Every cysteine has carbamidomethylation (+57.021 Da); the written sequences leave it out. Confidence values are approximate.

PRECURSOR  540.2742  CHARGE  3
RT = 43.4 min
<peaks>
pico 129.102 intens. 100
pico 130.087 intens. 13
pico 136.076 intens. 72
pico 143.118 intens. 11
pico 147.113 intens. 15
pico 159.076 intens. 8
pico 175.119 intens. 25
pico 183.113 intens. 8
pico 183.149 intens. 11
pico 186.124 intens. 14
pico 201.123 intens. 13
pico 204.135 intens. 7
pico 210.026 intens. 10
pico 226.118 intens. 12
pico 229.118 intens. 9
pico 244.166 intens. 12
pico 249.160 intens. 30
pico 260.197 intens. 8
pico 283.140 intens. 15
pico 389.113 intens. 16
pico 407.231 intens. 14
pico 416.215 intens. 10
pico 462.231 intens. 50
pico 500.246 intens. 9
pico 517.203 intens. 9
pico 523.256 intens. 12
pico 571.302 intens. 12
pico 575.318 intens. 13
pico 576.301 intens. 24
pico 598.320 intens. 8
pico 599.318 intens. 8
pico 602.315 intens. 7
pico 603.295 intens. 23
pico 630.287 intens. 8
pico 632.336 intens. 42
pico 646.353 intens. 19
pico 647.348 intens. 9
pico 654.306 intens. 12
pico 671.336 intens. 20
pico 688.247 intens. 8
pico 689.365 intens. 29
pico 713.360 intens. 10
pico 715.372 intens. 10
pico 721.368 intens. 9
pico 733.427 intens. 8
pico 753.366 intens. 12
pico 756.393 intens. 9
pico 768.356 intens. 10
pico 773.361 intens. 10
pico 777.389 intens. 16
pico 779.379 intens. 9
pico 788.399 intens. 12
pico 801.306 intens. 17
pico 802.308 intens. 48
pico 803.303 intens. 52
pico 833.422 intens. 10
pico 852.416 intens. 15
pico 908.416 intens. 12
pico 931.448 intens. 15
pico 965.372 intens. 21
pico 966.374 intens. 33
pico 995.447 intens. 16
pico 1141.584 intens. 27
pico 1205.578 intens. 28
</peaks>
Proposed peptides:
#1 IDGKPLSEM[Oxidation]GLSAER (confident)
Modifications: oxidation on M9
Calculated mass: 1617.8032 Da
Precursor error: -1.5 ppm
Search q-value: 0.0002
Measured neutral mass: 1617.801 Da
Residues whose order the peaks leave open: G3-K4, P5-L6, S12-E14
Labelled peaks:
* 175.119 = y1+
* 462.231 = y4+
* 575.318 = y5+
* 632.336 = y6+
* 779.379 = y7+
* 908.416 = y8+
* 995.447 = y9+
* 1205.578 = y11+
* 603.295 = y11++
* 753.366 = y14++
* 229.118 = b2+
* 715.372 = y7-CH4SO+
* 931.448 = y9-CH4SO+
* 1141.584 = y11-CH4SO+
* 721.368 = y14-CH4SO++
* 201.123 = a2+

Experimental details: Sample organism: Segatella baroniae B14. Proteolysis was carried out with trypsin. Spectra were acquired by HCD fragmentation; the instrument was Q Exactive HF.